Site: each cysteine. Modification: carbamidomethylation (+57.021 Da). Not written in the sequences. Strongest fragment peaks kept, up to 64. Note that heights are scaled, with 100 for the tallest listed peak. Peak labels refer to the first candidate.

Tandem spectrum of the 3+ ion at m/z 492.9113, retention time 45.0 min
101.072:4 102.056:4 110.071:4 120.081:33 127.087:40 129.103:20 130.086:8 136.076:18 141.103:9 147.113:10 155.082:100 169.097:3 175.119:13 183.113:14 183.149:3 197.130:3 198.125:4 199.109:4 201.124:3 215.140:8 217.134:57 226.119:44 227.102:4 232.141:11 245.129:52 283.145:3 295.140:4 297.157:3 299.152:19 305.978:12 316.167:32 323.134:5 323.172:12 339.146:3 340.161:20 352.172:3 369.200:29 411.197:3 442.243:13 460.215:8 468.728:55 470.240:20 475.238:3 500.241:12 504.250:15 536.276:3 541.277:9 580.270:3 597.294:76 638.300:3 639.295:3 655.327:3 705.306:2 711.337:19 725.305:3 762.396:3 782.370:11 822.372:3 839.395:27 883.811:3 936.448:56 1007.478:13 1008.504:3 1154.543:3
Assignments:
- y1+, 175.119
- y2+, 232.141
- y3+, 369.200
- y4+, 500.241
- y5+, 597.294
- y5++, 299.152
- y6+, 711.337
- y7+, 782.370
- y8+, 839.395
- y9+, 936.448
- y9++, 468.728
- y10+, 1007.478
- y10++, 504.250
- b2+, 155.082
- b3+, 226.119
- b4+, 323.172
- b5+, 470.240
- b6+, 541.277
- y3-NH3+, 352.172
- y5-NH3+, 580.270
- y8-NH3+, 822.372
- y9-NH3++, 460.215
- a2+, 127.087
- a3+, 198.125
- a5+, 442.243
- internal AP-CO, 141.103
- internal AP, 169.097
- internal PF-CO, 217.134
- internal PF, 245.129
- internal APGA, 297.157
- internal APF, 316.167
- internal PGAN, 340.161
- imm. H, 110.071
- imm. F, 120.081
Putative peptide: (+26)-AGAPFAPGANPMHGR 90%
Mods: an acetaldehyde adduct on the N-terminus
Precursor mass error: +1.9 ppm
Share of listed intensity explained: 83%
Bonds covered: 13 of 14

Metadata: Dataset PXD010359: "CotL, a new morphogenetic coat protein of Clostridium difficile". Sample source (organism): Clostridioides difficile 630. The study characterises CotL, a spore coat protein of Clostridioides difficile needed for assembly of the spore coat and exosporium. Shotgun proteomics of purified spores was used to identify spore proteins. Only one run, from strain 630 spores, is deposited here. The sample: strain: 630; material: spores; extract: total spore proteins, urea 8 M. The digesting enzyme was trypsin. Acquisition details: instrument Q Exactive HF, fragmentation HCD.